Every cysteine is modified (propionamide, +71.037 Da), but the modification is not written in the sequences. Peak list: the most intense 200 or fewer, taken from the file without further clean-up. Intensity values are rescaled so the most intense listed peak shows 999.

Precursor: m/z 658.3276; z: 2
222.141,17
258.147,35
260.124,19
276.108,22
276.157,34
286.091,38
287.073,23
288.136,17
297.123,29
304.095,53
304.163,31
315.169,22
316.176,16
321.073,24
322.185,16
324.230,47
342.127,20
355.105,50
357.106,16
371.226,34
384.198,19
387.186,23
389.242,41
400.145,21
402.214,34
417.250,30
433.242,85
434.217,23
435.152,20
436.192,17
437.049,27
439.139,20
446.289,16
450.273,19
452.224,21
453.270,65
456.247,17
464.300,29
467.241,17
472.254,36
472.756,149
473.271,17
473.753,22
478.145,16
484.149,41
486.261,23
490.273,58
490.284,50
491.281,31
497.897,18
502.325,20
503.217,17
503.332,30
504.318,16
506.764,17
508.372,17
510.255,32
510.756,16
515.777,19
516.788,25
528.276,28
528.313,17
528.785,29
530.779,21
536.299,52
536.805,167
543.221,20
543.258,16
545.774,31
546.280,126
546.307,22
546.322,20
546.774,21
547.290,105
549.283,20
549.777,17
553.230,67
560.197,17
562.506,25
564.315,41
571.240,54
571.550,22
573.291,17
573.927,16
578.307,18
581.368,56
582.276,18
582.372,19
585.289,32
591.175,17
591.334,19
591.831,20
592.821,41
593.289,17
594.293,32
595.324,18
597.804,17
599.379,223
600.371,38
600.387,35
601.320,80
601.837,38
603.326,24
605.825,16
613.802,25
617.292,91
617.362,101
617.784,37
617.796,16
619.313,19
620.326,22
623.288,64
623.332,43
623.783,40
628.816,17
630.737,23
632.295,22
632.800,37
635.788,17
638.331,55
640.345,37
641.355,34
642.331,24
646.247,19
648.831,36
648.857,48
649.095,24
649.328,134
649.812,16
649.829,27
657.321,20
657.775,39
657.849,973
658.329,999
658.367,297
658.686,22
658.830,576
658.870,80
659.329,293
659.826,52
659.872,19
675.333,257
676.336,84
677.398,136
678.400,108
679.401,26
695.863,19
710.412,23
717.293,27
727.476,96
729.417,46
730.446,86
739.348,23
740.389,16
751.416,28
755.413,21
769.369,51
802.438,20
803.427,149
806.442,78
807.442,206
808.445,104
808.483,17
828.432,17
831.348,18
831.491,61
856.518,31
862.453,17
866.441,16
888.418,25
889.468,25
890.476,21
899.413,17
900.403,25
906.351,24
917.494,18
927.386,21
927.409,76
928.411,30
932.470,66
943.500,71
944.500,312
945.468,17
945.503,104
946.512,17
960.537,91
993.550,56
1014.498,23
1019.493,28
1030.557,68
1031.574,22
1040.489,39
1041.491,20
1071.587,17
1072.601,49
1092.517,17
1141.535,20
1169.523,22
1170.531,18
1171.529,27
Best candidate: (pyro)-ECCEKPLLEK
Est. probability: 85%
Could also be: something else (15%)
Mods: cyclisation to pyroglutamate on the N-terminus
Chemical formula: C56H94N14O18S2
Monoisotopic mass: 1314.6312 Da
Precursor mass error: +7.2 ppm
Share of listed intensity explained: 28%
Cleavages seen: 8 of 9
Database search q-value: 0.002
Measured neutral mass: 1314.641 Da
Residues whose order the peaks leave open: E1-C2
Matched peaks: 658.329 parent++; 658.830 parent++ M+1; 659.329 parent++ M+2; 599.379 y5; 649.328 parent-H2O++; 727.476 y6; 927.409 b7; 1030.557 y8; 581.368 y5-H2O; 659.826 parent++ M+3; 389.242 y3; 1040.489 b8; 286.091 b2; 258.147 y2-H2O; 600.387 y5 M+1; 276.157 y2; 371.226 y3-H2O; 594.293 y9-NH3++; 856.518 y7; 928.411 b7 M+1; 649.829 parent-H2O++ M+1; 1169.523 b9; 502.325 y4; 1041.491 b8 M+1; 1141.535 a9; 582.372 y5-H2O M+1; 1170.531 b9 M+1; 899.413 a7; 649.812 parent-NH3++

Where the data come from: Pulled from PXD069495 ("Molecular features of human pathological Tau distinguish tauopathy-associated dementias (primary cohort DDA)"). Biological source: Homo sapiens. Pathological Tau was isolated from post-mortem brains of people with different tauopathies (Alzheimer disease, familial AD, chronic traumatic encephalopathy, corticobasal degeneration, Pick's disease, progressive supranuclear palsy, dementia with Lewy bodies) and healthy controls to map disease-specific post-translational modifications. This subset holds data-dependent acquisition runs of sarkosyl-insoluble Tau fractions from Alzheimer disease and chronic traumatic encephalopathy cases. The sample: material: cerebral cortex; clinical group: Alzheimer disease; extract: sarkosyl-insoluble fraction. Digestion: trypsin. The data come from timsTOF Pro.